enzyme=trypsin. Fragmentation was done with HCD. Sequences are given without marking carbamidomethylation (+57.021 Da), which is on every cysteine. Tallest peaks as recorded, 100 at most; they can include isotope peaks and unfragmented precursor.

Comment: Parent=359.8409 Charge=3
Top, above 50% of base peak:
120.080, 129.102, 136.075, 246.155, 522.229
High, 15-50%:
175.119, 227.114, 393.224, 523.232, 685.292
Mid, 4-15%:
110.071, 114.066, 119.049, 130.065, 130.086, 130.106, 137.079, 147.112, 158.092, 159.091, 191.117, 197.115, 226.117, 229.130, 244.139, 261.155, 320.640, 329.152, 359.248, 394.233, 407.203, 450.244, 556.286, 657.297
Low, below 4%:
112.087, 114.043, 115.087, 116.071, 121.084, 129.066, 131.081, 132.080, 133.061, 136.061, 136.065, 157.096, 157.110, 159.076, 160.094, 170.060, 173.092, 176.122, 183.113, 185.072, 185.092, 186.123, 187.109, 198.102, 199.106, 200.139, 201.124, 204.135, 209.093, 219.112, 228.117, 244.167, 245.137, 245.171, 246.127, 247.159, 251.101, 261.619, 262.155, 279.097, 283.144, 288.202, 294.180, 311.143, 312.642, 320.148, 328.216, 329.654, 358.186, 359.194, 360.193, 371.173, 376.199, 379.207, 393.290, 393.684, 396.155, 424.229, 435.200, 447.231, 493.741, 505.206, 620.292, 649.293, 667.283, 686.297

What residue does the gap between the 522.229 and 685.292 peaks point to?
It works out to 163.063, which fits tyrosine (Y) (residue mass 163.063).

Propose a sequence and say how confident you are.
1. SRYDYFAR [99%]

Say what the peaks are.
- 112.087: imm(R-17)
- 120.080: imm(F)
- 121.084: imm(F)+i
- 136.075: imm(Y)
- 137.079: imm(Y)+i
- 158.092: y1-17
- 175.119: y1
- 176.122: y1+i
- 191.117: int FA-28
- 197.115: y3(2+)
- 219.112: int FA
- 227.114: b2-17
- 228.117: b2-17+i
- 229.130: y2-17
- 244.139: b2
- 246.155: y2
- 247.159: y2+i
- 251.101: int YD-28
- 261.619: b4(2+)
- 279.097: int YD
- 376.199: y3-17
- 379.207: a3
- 393.224: y3
- 407.203: b3
- 435.200: int RYD
- 505.206: b4-17
- 522.229: b4
- 523.232: b4+i
- 556.286: y4
- 657.297: a5
- 667.283: b5-18
- 685.292: b5
- 686.297: b5+i

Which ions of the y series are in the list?
y1, y2, y3 and y4.

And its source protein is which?
Metabotropic glutamate receptor 2 (GRM2, Q14416, Homo sapiens), residues 176 to 183; it is shared, with other genes numbering 3.

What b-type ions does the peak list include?
b2, b3, b4 and b5.

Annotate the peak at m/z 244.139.
It is b2 at m/z 244.139: the first 2 residues (SR), charge 1+.